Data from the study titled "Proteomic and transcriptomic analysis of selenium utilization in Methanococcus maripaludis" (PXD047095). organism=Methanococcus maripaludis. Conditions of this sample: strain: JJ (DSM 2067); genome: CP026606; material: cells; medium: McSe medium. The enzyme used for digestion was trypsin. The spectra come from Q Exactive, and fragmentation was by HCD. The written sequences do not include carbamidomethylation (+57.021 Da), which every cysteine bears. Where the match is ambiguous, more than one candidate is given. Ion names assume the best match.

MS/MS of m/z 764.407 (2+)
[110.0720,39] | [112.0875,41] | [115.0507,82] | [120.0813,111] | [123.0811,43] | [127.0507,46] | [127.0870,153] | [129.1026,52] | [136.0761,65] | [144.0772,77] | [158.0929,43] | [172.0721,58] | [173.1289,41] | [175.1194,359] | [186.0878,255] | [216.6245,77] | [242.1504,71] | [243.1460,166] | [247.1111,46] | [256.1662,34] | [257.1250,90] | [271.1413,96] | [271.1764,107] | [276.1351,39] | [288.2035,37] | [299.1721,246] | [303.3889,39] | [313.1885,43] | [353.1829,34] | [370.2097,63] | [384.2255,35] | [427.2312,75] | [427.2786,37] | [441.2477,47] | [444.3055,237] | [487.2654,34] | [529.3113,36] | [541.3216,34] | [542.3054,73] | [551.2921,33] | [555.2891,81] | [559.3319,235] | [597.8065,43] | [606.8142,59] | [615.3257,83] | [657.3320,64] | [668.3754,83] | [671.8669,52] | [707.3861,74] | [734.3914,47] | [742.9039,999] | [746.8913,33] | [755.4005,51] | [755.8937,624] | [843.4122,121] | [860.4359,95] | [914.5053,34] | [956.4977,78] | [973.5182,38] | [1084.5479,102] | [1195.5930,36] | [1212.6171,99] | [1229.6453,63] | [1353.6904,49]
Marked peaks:
precursor-NH3 2+	755.8937
y1	175.1194
b2	186.0878
b3	299.1721
y3	444.3055
y4	559.3319
y6-NH3	843.4122
a3	271.1764
y8-NH3	1084.5479
y9-NH3	1212.6171
y6	860.4359
internal QQ	257.1250
b6	668.3754
y9 2+	615.3257
b1	115.0507
b5	555.2891
y7-NH3	956.4977
b4	427.2312
y11 2+	707.3861
y4-NH3	542.3054
internal IQ	242.1504
y5-NH3	657.3320
internal IQQ	370.2097
y9	1229.6453
y9-NH3 2+	606.8142
y10 2+	671.8669
precursor-H2O 2+	755.4005
b11	1353.6904
internal AIQQ	441.2477
a2	158.0929
internal AIQ	313.1885
imm. R-NH3	112.0875
y7	973.5182
y3-NH3	427.2786
y4-H2O	541.3216
y7 2+	487.2654
y8 2+	551.2921
Peptide call: (carb)-AAIQQLWDDIRR, probability 90%
Modified residues: carbamylation on the N-terminus; Formula: C66H106N22O20; Calculated monoisotopic mass: 1526.7954 Da; Backbone bonds with an ion: 9 of 11; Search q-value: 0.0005